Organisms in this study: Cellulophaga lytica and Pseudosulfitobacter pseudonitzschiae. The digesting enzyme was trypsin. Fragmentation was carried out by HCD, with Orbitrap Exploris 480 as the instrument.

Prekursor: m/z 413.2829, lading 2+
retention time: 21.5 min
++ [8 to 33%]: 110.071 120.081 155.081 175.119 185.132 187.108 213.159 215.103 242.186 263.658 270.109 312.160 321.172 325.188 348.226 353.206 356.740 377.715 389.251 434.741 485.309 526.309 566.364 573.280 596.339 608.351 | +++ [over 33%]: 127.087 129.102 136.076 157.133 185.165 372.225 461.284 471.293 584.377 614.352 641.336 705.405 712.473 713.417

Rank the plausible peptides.
IKLPNIK
Probability correct: 95%

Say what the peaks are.
129.102 is y1-H2O, 242.186 is b2, 348.226 is y6-NH3(2+), 356.740 is y6(2+), 471.293 is y4, 566.364 is b5, 584.377 is y5, 712.473 is y6
Apparently also in the isolation window: GPDVYPFTGRK, charge 3, m/z 412.88; its peaks: 155.081 is b2, 270.109 is b3, 461.284 is y4, 608.351 is y5, 705.405 is y6